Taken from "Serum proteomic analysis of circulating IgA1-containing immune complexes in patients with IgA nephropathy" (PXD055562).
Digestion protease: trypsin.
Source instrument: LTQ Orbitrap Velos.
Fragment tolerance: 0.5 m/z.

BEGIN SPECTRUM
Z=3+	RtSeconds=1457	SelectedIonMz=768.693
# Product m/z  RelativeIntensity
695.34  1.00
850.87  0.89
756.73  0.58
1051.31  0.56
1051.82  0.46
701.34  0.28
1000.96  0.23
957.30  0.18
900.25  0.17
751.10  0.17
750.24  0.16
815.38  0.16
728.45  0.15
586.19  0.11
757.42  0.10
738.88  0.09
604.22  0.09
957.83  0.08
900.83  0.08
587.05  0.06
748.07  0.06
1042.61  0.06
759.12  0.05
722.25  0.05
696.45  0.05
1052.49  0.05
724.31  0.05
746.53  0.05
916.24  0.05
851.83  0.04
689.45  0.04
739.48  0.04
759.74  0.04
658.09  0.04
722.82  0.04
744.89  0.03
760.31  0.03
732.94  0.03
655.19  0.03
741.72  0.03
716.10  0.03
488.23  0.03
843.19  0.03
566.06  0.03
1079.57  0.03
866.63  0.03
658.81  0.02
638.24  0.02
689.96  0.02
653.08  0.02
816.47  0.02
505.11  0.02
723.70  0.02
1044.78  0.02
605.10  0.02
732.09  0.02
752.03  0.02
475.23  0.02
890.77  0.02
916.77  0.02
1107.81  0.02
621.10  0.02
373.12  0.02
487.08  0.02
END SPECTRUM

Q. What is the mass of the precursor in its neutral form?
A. The expression (m/z − 1.00728) × 3 evaluates to 2303.057 Da.

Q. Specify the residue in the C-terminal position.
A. K, lysine.

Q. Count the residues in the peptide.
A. 21 residues.

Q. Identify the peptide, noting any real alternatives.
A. AMTSNVASVQCDNSDKFPVYK - almost certain, 99%

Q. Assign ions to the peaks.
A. 373.12 -> b4-H2O; 487.08 -> b5-H2O; 505.11 -> b5; 586.19 -> b6-H2O; 604.22 -> b6 or b12^2; 701.34 -> y19^3; 815.38 -> y14^2; 850.87 -> y15^2; 900.25 -> b17^2 or y16^2; 957.30 -> y17^2; 1000.96 -> y18^2; 1051.31 -> y19^2

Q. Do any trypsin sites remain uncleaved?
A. 1 altogether: after K16.

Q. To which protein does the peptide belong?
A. Platelet glycoprotein Ib alpha chain (GP1BA, P07359), residues 254 to 274.

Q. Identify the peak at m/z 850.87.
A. The ion y15^2 gives the peak at m/z 850.87; it corresponds to the last 15 residues (ASVQCDNSDKFPVYK), charge 2+.